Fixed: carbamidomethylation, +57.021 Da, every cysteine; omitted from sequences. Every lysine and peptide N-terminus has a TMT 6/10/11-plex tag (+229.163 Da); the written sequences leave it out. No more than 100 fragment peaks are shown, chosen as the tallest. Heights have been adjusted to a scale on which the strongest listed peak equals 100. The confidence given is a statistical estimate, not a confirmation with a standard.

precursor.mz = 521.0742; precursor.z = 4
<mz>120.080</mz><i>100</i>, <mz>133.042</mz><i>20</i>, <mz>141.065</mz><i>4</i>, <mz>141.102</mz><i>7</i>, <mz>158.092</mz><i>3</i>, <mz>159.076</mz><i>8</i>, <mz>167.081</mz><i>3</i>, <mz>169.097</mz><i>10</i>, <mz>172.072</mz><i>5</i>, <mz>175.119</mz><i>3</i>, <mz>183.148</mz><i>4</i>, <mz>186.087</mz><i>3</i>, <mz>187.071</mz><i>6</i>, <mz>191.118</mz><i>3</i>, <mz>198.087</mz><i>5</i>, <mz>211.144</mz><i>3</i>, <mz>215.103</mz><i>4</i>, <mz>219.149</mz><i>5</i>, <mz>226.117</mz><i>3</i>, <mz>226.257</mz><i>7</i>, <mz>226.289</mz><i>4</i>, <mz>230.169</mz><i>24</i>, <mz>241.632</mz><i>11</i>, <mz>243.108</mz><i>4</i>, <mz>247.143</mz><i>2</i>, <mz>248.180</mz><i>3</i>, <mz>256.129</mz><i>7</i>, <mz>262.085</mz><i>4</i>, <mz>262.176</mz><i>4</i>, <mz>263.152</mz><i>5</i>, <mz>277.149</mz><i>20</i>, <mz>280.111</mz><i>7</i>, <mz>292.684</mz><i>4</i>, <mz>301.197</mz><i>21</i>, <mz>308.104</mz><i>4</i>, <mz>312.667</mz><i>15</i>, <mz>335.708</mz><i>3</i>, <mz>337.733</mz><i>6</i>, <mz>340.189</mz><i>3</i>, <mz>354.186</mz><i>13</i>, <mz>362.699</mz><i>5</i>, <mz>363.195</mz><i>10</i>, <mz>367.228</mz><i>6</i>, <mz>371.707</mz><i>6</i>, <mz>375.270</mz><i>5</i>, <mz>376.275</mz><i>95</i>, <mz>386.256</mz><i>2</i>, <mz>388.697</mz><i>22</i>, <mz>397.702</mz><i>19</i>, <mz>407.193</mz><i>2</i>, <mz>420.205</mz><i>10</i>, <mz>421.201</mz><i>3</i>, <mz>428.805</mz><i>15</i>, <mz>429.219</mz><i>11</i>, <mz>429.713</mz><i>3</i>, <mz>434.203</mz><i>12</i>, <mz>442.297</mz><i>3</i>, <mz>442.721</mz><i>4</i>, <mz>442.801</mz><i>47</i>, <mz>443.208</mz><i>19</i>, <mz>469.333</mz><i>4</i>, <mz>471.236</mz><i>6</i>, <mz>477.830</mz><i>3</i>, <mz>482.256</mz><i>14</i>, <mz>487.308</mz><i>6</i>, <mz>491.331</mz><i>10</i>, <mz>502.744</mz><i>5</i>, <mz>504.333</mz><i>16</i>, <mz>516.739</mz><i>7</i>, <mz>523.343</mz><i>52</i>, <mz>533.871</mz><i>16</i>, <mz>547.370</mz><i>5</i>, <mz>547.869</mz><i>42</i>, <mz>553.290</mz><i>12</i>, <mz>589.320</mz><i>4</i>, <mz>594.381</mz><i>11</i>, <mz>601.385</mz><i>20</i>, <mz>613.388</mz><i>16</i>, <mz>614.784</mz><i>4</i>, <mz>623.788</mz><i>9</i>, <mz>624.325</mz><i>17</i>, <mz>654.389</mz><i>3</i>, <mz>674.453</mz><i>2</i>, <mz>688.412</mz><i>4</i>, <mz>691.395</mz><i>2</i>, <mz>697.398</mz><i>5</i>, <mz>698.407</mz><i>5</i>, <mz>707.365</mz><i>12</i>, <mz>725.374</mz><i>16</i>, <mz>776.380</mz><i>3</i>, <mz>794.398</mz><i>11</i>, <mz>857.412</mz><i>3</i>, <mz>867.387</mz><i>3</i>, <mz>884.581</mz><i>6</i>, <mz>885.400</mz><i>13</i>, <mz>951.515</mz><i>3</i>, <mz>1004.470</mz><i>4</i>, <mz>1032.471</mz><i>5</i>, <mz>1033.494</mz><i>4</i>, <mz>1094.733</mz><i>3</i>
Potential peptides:
#1 SKPIPIMPASPQK - confident
Modified residues: only the fixed ones
Calculated monoisotopic mass: 2080.2687 Da
Error: -0.5 ppm
Explained intensity: 31%
Protein: Dynamin-1-like protein (DNM1L, O00429)
Precursor neutral mass: 2080.268 Da
Order not shown by the fragments: S1-K2, P8-A9
Identified fragments:
376.275  y1
442.801  b4++
547.869  b6++
230.169  whole tag
301.197  y3++
601.385  y3
504.333  y2
613.388  b7++
491.331  b5++
256.129  int PAS
487.308  y2-NH3
337.733  b2++
688.412  y4
292.684  y3-NH3++
1094.733  b6
335.708  y4-H2O++
674.453  b2
386.256  b3++

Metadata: Taxon: Homo sapiens. Sample conditions: strain: SaOS-2; material: osteosarcoma cells; tmt mix: MST4 overexpression and empty vector control, three replicates each. Proteins were proteolysed with trypsin. Measured on Orbitrap Fusion (HCD).